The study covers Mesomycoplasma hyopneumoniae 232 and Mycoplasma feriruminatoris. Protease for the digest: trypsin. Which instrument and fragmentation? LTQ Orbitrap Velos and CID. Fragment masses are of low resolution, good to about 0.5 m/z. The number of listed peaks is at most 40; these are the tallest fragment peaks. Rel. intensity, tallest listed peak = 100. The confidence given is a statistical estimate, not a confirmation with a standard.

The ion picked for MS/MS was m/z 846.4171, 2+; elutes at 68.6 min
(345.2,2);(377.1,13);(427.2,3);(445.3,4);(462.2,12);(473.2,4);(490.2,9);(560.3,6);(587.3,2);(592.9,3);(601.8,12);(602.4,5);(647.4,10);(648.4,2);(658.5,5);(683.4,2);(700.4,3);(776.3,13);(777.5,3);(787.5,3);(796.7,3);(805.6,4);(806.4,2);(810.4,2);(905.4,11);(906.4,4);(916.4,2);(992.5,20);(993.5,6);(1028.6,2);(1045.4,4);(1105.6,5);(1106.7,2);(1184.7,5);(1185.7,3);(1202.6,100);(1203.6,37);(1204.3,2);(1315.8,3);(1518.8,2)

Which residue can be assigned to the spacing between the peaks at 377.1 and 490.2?
Here the gap is 113.1, a match for leucine or isoleucine (L/I) with its residue mass of 113.1.

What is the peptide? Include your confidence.
FDNLPLSEESSQGLR
Confidence in the match: 99%
Close rivals: none found

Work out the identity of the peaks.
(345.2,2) y3;(377.1,13) b3;(427.2,3) ?;(445.3,4) ?;(462.2,12) a4;(473.2,4) ?;(490.2,9) b4;(560.3,6) y5;(587.3,2) b5;(592.9,3) y11-H2O^2;(601.8,12) y11^2;(602.4,5) ?;(647.4,10) y6;(648.4,2) y6 M+1;(658.5,5) y12^2;(683.4,2) b6-NH3;(700.4,3) b6;(776.3,13) y7;(777.5,3) y7 M+1;(787.5,3) b7;(796.7,3) ?;(805.6,4) ?;(806.4,2) ?;(810.4,2) ?;(905.4,11) y8;(906.4,4) y8 M+1;(916.4,2) b8;(992.5,20) y9;(993.5,6) y9 M+1;(1028.6,2) b9-NH3;(1045.4,4) b9;(1105.6,5) y10;(1106.7,2) y10 M+1;(1184.7,5) y11-H2O;(1185.7,3) y11-H2O M+1;(1202.6,100) y11;(1203.6,37) y11 M+1;(1204.3,2) ?;(1315.8,3) y12;(1518.8,2) ?